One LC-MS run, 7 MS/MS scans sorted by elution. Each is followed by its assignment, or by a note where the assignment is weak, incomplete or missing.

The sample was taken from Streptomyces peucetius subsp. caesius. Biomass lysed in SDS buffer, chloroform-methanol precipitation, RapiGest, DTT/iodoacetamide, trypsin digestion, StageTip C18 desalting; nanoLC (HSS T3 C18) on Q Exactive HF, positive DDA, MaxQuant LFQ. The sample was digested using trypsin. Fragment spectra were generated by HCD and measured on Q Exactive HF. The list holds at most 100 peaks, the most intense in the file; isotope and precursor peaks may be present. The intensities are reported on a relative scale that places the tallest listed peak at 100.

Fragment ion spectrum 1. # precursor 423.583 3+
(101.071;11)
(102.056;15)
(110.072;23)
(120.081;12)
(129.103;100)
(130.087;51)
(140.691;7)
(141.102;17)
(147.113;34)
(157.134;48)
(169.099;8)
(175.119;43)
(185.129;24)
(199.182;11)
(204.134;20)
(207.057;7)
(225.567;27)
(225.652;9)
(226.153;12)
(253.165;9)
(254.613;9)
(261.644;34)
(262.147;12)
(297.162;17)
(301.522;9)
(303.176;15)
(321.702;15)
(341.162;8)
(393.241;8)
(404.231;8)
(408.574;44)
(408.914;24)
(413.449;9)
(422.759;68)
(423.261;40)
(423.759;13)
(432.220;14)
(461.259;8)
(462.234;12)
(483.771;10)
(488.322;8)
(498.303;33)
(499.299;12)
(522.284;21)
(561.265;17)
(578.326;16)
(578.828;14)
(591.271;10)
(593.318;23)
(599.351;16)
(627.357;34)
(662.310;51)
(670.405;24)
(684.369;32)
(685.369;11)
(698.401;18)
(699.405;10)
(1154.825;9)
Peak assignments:
  147.11 y(1) +K
  488.32 y(4) +K(+57.02)GV
  321.70 y(6)^2 +GP
  578.33 y(10)^2
  498.30 b(4)
  627.36 b(5) +E
  684.37 b(6) +G
  483.77 b(8)^2 +PK(+57.02)
  129.10 y(1)-H2O
  130.09 y(1)-NH3
  199.18 a(2)
  599.35 a(5)
  102.06 E immonium
  578.83 y(10)^2 13C
  685.37 b(6) 13C
Best match: IIRDEGPK(+57.02)GVK - 70% or another sequence or form - 30%
Measured neutral mass: 1267.727 Da

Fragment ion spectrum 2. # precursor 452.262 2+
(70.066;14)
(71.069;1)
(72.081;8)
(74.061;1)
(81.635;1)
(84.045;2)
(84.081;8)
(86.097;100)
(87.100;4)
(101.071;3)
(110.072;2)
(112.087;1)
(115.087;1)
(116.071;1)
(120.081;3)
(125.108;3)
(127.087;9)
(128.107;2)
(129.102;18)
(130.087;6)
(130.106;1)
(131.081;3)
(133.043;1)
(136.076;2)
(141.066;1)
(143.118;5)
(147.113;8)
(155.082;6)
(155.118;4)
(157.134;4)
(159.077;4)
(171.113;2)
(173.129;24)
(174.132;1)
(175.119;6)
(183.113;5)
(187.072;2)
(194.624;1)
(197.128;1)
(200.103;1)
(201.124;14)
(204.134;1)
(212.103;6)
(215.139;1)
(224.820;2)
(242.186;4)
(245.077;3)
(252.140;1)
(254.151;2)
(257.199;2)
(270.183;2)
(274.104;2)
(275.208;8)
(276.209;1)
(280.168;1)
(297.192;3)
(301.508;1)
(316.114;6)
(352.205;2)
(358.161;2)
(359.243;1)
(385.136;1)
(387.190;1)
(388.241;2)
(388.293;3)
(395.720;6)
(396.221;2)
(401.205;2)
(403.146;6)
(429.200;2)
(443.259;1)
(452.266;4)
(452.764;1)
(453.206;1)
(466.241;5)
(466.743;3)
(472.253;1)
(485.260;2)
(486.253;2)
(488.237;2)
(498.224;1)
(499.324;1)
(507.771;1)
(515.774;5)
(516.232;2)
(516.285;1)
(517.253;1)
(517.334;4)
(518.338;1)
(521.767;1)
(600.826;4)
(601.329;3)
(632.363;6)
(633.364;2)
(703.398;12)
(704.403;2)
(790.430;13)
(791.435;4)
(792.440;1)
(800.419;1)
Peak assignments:
  147.11 y(1) +K
  275.21 y(2) +K
  388.29 y(3) +I
  517.33 y(4) +E
  632.36 y(5) +D
  703.40 y(6) +A
  352.21 y(6)^2
  790.43 y(7) +S
  395.72 y(7)^2
  201.12 b(2) +LS
  387.19 b(4) +AD
  516.23 b(5) +E
  129.10 y(1)-H2O
  130.09 y(1)-NH3
  257.20 y(2)-H2O
  499.32 y(4)-H2O
  183.11 b(2)-H2O
  254.15 b(3)-H2O
  498.22 b(5)-H2O
  173.13 a(2)
  488.24 a(5)
  443.26 precursor-H2O^2
  131.08 int SA-CO
  141.07 int SA-H2O
  159.08 int SA
  187.07 int AD
  242.19 int IK
  245.08 int DE
  274.10 int SAD
  316.11 int ADE
  358.16 int DEI
  403.15 int SADE
  429.20 int ADEI
  84.05 E-H2O immonium
  84.08 K-NH3 immonium
  86.10 L/I immonium
  87.10 L/I immonium 13C
  130.11 y(1)-H2O 13C
  174.13 a(2) 13C
  276.21 y(2) 13C
  396.22 y(7)^2 13C
  518.34 y(4) 13C
  633.36 y(5) 13C
  704.40 y(6) 13C
  791.44 y(7) 13C
  792.44 y(7) 13C2
Best match: LSADEIKK - 99%
PTMs: none
Calculated monoisotopic mass: 902.5073 Da
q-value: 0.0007
Taxon: Streptomyces peucetius
Measured neutral mass: 902.509 Da

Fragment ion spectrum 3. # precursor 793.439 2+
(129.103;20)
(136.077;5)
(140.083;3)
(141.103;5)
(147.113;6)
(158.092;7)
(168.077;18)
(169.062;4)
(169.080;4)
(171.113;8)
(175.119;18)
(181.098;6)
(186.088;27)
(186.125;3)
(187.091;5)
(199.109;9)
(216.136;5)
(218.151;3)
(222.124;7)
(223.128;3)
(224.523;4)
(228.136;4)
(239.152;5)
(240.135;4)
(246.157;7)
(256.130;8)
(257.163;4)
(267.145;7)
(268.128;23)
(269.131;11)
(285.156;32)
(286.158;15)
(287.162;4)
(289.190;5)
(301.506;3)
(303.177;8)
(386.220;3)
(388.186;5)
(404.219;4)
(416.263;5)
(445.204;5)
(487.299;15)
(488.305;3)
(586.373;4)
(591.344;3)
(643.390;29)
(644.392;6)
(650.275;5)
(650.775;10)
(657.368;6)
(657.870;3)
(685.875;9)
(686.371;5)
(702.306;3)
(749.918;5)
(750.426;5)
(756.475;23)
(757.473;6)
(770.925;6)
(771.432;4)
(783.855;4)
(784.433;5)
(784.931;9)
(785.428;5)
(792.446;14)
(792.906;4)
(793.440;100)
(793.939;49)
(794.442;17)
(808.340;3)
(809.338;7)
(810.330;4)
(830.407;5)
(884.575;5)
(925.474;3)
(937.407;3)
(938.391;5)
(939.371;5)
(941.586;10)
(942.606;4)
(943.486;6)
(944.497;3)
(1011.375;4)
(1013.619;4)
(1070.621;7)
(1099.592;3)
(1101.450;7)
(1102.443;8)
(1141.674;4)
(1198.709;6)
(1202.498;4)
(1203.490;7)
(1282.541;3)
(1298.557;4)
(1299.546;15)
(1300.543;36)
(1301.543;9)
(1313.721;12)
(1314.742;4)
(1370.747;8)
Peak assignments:
  175.12 y(1) +R
  303.18 y(2) +Q
  416.26 y(3) +I
  487.30 y(4) +A
  586.37 y(5) +V
  643.39 y(6) +G
  756.48 y(7) +L
  884.58 y(8) +K
  1013.62 y(9) +E
  1141.67 y(10) +Q
  1313.72 y(11) +D(+57.02)
  657.37 y(11)^2
  1370.75 y(12) +G
  685.88 y(12)^2
  749.92 y(13)^2 +K
  216.14 b(2) +SK
  445.20 b(4) +GD(+57.02)
  702.31 b(6) +QE
  830.41 b(7) +K
  943.49 b(8) +L
  1099.59 b(10) +GV
  158.09 y(1)-NH3
  199.11 b(2)-NH3
  256.13 b(3)-NH3
  925.47 b(8)-H2O
  784.43 precursor-H2O^2
  784.93 precursor-NH3^2
  793.44 precursor^2
  228.14 int GVA
  488.31 y(4) 13C
  644.39 y(6) 13C
  657.87 y(11)^2 13C
  686.37 y(12)^2 13C
  750.43 y(13)^2 13C
  757.47 y(7) 13C
  785.43 precursor-NH3^2 13C
  793.94 precursor^2 13C
  794.44 precursor^2 13C2
  944.50 b(8) 13C
Best match: SKGD(+57.02)QEKLGVAIQR - 70% or another sequence or form - 30%
Measured neutral mass: 1584.863 Da

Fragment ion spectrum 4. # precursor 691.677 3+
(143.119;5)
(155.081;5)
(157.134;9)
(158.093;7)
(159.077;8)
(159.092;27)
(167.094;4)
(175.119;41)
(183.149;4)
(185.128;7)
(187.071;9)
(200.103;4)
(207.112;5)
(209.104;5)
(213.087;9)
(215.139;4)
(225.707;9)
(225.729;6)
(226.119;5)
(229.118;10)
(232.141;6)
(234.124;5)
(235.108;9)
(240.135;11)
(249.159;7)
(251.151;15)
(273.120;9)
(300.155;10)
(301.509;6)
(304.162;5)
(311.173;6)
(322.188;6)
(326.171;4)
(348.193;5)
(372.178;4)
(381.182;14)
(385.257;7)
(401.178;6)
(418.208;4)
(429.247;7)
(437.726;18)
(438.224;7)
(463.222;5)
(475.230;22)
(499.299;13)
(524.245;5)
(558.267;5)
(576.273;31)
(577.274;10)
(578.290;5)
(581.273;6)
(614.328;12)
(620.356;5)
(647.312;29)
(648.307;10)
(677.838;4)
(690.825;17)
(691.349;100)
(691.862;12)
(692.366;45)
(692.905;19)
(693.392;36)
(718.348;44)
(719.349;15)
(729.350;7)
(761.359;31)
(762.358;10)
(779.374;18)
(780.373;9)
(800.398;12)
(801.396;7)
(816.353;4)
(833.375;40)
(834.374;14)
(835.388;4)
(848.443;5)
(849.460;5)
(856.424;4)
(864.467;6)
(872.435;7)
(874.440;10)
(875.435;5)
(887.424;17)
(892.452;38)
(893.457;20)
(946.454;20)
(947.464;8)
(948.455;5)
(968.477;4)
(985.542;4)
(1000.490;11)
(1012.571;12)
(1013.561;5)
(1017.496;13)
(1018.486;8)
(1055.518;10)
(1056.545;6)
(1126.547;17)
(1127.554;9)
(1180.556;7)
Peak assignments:
  175.12 y(1) +R
  304.16 y(2) +E
  418.21 y(3) +N
  475.23 y(4) +G
  576.27 y(5) +T
  647.31 y(6) +A
  718.35 y(7) +A
  833.38 y(8) +D
  946.45 y(9) +L
  1017.50 y(10) +A
  1180.56 y(11) +Y
  251.15 b(2) +IH
  322.19 b(3) +A
  524.25 b(5) +SD
  581.27 b(6) +G
  779.37 b(8) +PT
  892.45 b(9) +L
  1055.52 b(10) +Y
  1126.55 b(11) +A
  677.84 b(13)^2 +LD
  158.09 y(1)-NH3
  401.18 y(3)-NH3
  558.27 y(5)-H2O
  816.35 y(8)-NH3
  761.36 b(8)-H2O
  381.18 b(8)-H2O^2
  874.44 b(9)-H2O
  437.73 b(9)-H2O^2
  155.08 int GP
  157.13 int AL-CO
  159.08 int AS
  185.13 int AL
  187.07 int DA
  207.11 int YA-CO
  209.10 int HA
  215.14 int TL
  229.12 int LD
  235.11 int YA
  273.12 int TGN
  300.16 int ALD
  348.19 int LYA
  463.22 int YALD
  438.22 b(9)-H2O^2 13C
  577.27 y(5) 13C
  719.35 y(7) 13C
  762.36 b(8)-H2O 13C
  780.37 b(8) 13C
  834.37 y(8) 13C
  875.44 b(9)-H2O 13C
  893.46 b(9) 13C
  947.46 y(9) 13C
  1127.55 b(11) 13C
Best match: IHASDGPTLYALDAATGNER with an M+1 precursor - 99%
PTMs: none
Calculated monoisotopic mass: 2070.9970 Da
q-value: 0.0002
Measured neutral mass: 2072.009 Da (M+1 peak)

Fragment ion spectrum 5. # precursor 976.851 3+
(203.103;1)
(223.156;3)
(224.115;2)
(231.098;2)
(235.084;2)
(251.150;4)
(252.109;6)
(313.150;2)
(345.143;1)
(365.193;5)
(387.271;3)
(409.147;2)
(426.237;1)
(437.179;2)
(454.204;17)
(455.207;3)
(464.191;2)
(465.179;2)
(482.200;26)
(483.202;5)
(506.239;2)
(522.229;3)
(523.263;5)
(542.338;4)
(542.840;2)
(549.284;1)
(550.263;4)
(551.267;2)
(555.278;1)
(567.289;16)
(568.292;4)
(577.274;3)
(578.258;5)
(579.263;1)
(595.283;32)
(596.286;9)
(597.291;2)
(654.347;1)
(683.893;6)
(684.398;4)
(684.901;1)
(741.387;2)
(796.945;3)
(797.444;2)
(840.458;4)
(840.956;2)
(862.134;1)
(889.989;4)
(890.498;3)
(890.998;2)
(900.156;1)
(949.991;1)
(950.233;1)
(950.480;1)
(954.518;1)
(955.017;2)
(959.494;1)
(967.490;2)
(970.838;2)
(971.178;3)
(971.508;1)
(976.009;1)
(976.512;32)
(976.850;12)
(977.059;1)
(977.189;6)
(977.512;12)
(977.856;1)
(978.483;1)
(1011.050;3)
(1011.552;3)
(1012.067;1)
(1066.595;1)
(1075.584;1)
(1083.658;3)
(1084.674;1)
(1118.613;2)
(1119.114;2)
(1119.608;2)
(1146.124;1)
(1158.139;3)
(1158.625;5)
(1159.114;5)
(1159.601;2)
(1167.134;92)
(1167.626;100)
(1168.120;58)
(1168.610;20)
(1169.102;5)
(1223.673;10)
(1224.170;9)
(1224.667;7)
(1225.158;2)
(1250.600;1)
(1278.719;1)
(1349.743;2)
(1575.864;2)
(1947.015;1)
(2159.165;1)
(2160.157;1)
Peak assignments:
  387.27 y(3) +LVR
  1083.66 y(9)
  542.34 y(9)^2
  683.89 y(12)^2 +APD
  796.95 y(14)^2 +PE
  840.46 y(15)^2 +S
  889.99 y(16)^2 +V
  954.52 y(17)^2 +E
  1011.05 y(18)^2 +L
  1118.61 y(20)^2 +SQ
  1167.13 y(21)^2 +P
  1223.67 y(22)^2 +L
  231.10 b(2) +TE
  345.14 b(3) +N
  482.20 b(4) +H
  595.28 b(5) +L
  1278.72 y(11)-NH3
  1349.74 y(12)-NH3
  1575.86 y(14)-NH3
  1158.14 y(21)-H2O^2
  1158.63 y(21)-NH3^2
  464.19 b(4)-H2O
  465.18 b(4)-NH3
  577.27 b(5)-H2O
  578.26 b(5)-NH3
  203.10 a(2)
  454.20 a(4)
  567.29 a(5)
  970.84 precursor-NH3^3
  976.51 precursor^3
  223.16 int HL-CO
  224.12 int NH-CO
  251.15 int HL
  252.11 int NH
  313.15 int PSQ
  365.19 int NHL
  426.24 int LPSQ
  555.28 int PSQLE
  654.35 int PSQLEV
  455.21 a(4) 13C
  483.20 b(4) 13C
  542.84 y(9)^2 13C
  568.29 a(5) 13C
  579.26 b(5)-NH3 13C
  596.29 b(5) 13C
  597.29 b(5) 13C2
  684.40 y(12)^2 13C
  684.90 y(12)^2 13C2
  797.44 y(14)^2 13C
  840.96 y(15)^2 13C
  890.50 y(16)^2 13C
  891.00 y(16)^2 13C2
  955.02 y(17)^2 13C
  971.18 precursor-NH3^3 13C
  971.51 precursor-NH3^3 13C2
  976.85 precursor^3 13C
  977.19 precursor^3 13C2
  1011.55 y(18)^2 13C
  1119.11 y(20)^2 13C
  1119.61 y(20)^2 13C2
  1167.63 y(21)^2 13C
  1168.12 y(21)^2 13C2
  1224.17 y(22)^2 13C
  1224.67 y(22)^2 13C2
  1225.16 y(22)^2 13C3
Best match: TENHLPSQLEVSPEAPDRNLALELVR with an M+1 precursor - 99%
PTMs: none
Calculated monoisotopic mass: 2926.5148 Da
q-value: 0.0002
Taxon: Streptomyces peucetius
Measured neutral mass: 2927.531 Da (M+1 peak)

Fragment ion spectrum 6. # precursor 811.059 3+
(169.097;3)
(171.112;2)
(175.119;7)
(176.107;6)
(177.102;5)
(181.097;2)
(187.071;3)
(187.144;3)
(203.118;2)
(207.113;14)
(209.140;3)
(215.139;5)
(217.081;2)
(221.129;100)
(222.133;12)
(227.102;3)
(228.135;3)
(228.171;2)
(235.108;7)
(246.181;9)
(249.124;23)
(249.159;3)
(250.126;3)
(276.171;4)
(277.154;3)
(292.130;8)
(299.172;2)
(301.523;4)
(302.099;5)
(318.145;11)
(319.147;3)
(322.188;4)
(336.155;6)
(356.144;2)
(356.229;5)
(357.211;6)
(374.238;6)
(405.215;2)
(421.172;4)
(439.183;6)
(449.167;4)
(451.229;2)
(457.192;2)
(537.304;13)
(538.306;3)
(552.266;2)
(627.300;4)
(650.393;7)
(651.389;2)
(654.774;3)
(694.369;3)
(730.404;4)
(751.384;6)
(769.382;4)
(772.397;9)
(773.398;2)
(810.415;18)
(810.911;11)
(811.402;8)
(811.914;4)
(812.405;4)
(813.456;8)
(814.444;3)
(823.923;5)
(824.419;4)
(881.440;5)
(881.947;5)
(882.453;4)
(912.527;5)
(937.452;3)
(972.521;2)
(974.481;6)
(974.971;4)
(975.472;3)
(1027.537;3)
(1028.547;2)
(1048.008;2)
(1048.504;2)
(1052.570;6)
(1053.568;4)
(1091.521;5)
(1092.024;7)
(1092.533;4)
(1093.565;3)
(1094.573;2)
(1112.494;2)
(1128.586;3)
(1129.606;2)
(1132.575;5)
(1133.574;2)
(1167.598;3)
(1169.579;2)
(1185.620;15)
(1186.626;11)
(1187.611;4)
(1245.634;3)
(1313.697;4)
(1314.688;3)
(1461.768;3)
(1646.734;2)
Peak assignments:
  246.18 y(2) +VK
  374.24 y(3) +Q
  537.30 y(4) +Y
  650.39 y(5) +L
  813.46 y(6) +Y
  912.53 y(7) +V
  1027.54 y(8) +D
  1128.59 y(9) +T
  1185.62 y(10) +G
  1313.70 y(11) +K
  823.92 y(14)^2 +GEF
  881.44 y(15)^2 +N(+0.98)
  974.48 y(17)^2 +GE
  1048.01 y(18)^2 +F
  1091.52 y(19)^2 +S
  249.12 b(2) +TF
  336.16 b(3) +S
  228.17 y(2)-H2O
  356.23 y(3)-H2O
  357.21 y(3)-NH3
  1167.60 y(10)-H2O
  937.45 y(16)-NH3^2
  318.15 b(3)-H2O
  221.13 a(2)
  187.07 int GE
  207.11 int FS-CO
  217.08 int TD
  228.14 int QV
  235.11 int FS
  249.16 int YL-CO
  276.17 int FK
  277.15 int YL
  292.13 int YQ
  302.10 int GEN(+0.98)
  405.22 int EFK
  421.17 int SFGE
  449.17 int FGEN(+0.98)
  222.13 a(2) 13C
  250.13 b(2) 13C
  319.15 b(3)-H2O 13C
  538.31 y(4) 13C
  824.42 y(14)^2 13C
  881.95 y(15)^2 13C
  882.45 y(15)^2 13C2
  1028.55 y(8) 13C
  1048.50 y(18)^2 13C
  1092.02 y(19)^2 13C
  1092.53 y(19)^2 13C2
  1186.63 y(10) 13C
Best match: TFSFGEN(+0.98)GEFKGTDVYLYQVK with an M+1 precursor - 90%
PTMs: deamidation on N7
Calculated monoisotopic mass: 2429.1427 Da
Measured neutral mass: 2430.155 Da (M+1 peak)

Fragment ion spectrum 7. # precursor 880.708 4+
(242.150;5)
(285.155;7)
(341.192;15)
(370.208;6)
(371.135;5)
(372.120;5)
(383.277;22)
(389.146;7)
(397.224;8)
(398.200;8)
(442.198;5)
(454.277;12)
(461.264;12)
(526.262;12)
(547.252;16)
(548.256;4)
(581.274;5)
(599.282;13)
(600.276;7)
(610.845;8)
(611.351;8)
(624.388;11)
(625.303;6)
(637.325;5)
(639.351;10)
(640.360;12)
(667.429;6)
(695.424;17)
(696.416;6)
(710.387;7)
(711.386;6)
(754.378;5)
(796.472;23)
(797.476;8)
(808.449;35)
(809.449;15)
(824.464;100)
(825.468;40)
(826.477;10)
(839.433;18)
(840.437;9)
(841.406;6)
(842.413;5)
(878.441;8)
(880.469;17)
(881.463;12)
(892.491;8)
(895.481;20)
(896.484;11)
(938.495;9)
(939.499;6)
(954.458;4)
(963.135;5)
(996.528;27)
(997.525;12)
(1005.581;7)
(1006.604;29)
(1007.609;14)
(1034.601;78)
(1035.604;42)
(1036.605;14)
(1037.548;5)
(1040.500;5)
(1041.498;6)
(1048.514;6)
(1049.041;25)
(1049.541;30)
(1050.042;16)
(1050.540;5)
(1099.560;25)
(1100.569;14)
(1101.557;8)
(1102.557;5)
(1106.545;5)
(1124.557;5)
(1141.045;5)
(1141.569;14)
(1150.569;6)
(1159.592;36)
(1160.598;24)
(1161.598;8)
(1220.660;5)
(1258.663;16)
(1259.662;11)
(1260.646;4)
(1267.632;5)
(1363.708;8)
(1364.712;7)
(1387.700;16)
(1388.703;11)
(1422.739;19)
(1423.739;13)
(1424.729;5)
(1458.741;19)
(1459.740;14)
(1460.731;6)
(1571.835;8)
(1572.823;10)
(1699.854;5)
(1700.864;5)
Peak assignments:
  341.19 y(3) +GHK
  454.28 y(4) +I
  640.36 y(5) +W
  808.45 y(7) +PA
  895.48 y(8) +S
  996.53 y(9) +T
  1159.59 y(10) +Y
  1258.66 y(11) +V
  1387.70 y(12) +E
  1458.74 y(13) +A
  1571.84 y(14) +L
  1049.04 y(20)^2
  1106.55 y(21)^2 +D
  383.28 b(3) +RLL
  624.39 b(6) +PSG
  695.42 b(7) +A
  824.46 b(8) +E
  461.26 b(9)^2 +P
  1034.60 b(10) +L
  610.85 b(11)^2 +W
  1422.74 b(13) +SD
  1141.57 y(10)-H2O
  667.43 a(7)
  796.47 a(8)
  1006.60 a(10)
  242.15 int QL
  285.16 int GVQ
  371.14 int WSD-H2O
  389.15 int WSD
  397.22 int PLW
  526.26 int PSGGVQ
  599.28 int PLWSD
  611.35 b(11)^2 13C
  797.48 a(8) 13C
  809.45 y(7) 13C
  825.47 b(8) 13C
  826.48 b(8) 13C2
  896.48 y(8) 13C
  997.53 y(9) 13C
  1007.61 a(10) 13C
  1035.60 b(10) 13C
  1036.61 b(10) 13C2
  1049.54 y(20)^2 13C
  1050.04 y(20)^2 13C2
  1050.54 y(20)^2 13C3
  1160.60 y(10) 13C
  1161.60 y(10) 13C2
  1259.66 y(11) 13C
  1388.70 y(12) 13C
  1423.74 b(13) 13C
  1459.74 y(13) 13C
Best match: RLLPSGAEPLWSDPSGGVQLAEVYTSPAWIGHK with an M+1 precursor - 85% or RLLPSGAEPLWSDPSGGVQ(+0.98)LAEVYTSPAWIGHK - 15%
Either deamidation, or the instrument picked a heavier isotope.
PTMs: none
Calculated monoisotopic mass: 3517.7994 Da
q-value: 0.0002
Measured neutral mass: 3518.803 Da (M+1 peak)